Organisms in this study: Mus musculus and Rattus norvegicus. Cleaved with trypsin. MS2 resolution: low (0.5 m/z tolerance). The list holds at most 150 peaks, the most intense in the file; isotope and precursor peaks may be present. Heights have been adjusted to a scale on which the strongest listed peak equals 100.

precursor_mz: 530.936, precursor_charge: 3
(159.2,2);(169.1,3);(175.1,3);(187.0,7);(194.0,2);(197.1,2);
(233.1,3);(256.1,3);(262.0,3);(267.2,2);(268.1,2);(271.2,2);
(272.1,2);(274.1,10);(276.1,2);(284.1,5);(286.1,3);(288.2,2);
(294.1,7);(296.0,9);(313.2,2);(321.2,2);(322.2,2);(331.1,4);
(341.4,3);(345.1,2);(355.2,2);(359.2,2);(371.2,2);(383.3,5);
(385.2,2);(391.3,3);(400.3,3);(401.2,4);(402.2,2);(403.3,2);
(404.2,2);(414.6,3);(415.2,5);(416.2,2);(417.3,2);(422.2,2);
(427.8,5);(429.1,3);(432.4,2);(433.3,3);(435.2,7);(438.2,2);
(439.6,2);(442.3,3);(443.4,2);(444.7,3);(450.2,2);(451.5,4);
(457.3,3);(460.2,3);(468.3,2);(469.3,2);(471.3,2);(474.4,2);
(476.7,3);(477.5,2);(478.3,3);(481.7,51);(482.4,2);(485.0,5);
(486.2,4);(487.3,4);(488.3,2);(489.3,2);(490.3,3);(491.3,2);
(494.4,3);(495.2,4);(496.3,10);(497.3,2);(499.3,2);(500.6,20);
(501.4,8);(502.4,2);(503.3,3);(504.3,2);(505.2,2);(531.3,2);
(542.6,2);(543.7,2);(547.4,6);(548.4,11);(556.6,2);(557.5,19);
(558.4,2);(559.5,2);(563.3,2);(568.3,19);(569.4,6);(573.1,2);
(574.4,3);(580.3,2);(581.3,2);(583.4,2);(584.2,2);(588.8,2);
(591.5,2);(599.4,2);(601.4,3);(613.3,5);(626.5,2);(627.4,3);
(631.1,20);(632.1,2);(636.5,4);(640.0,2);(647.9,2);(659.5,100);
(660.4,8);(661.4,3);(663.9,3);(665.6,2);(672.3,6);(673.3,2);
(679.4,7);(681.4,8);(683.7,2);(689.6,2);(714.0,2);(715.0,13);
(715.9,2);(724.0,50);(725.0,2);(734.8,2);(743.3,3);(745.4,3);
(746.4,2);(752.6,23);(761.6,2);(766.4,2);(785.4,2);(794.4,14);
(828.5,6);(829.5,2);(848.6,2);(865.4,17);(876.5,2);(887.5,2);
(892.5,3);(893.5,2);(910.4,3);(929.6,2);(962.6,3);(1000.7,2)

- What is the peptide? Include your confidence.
  SGEGFID[Carbamidomethyl]FIGQVHK
Estimated probability: 0.90

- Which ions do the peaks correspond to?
  274.1 (b3), 284.1 (y2), 331.1 (b4), 383.3 (y3), 478.3 (b5), 496.3 (y13-H2O 3+ or y13-NH3 3+), 500.6 (y8 2+), 548.4 (y9-H2O 2+), 557.5 (y9 2+), 568.3 (y5), 569.4 (y5 13C), 631.1 (y10 2+), 659.5 (y11 2+), 681.4 (y6), 715.0 (y12-H2O 2+), 724.0 (y12 2+), 752.6 (y13 2+), 828.5 (y7), 829.5 (y7 13C), 910.4 (b8)

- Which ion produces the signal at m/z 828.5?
  The ion y7 gives the peak at m/z 828.5; it corresponds to the last 7 residues (FIGQVHK), charge 1+.

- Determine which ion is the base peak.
  m/z 659.5 represents y11 2+, namely the last 11 residues (GFIDFIGQVHK), charge 2+.

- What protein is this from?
  Receptor-type tyrosine-protein phosphatase S (Ptprs, B0V2N1, Mus musculus), residues 1811 to 1824; number of other genes with the same peptide: 7.